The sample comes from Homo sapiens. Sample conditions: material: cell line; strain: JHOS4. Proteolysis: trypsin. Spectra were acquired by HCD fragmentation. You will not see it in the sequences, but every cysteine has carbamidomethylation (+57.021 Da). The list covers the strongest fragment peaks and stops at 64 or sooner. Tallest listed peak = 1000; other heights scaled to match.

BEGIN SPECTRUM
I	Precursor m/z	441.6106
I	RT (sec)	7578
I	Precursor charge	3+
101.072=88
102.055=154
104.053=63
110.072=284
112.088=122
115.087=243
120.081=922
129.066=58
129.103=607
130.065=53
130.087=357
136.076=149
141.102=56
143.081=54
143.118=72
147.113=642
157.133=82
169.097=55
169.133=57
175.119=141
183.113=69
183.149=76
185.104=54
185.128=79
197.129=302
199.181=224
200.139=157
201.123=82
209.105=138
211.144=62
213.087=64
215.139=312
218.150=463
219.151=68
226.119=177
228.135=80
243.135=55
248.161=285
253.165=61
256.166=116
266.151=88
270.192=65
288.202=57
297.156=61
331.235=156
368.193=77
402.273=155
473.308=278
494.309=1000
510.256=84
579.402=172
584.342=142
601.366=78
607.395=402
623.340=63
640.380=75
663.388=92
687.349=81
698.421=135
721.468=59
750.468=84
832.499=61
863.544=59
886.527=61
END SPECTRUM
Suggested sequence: ELLRIPQAALAK
How sure: 99%
Chemical formula: C60H107N17O16; Calculated mass: 1321.8082 Da; Precursor mass error: +1.4 ppm; Species: Homo sapiens; Measured neutral mass: 1321.810 Da; Stretches of unproven order: E1-L2, L3-I5
Peaks accounted for:
101.072	immonium Q
102.055	a1
112.088	immonium R-17
115.087	int. AA-28
129.103	y1-18
130.087	y1-17
143.081	int. AA
147.113	y1
157.133	int. AL-28
183.149	int. IP-28
185.128	int. AL
200.139	y2-18
201.123	y2-17
211.144	int. IP
215.139	a2
218.150	y2
226.119	int. PQ
243.135	b2
256.166	int. AAL
270.192	int. LR
297.156	int. PQA
331.235	y3
368.193	int. PQAA
402.273	y4
473.308	y5
494.309	b4-18
584.342	y6-17
601.366	y6
607.395	b5-18
698.421	y7
832.499	b7-18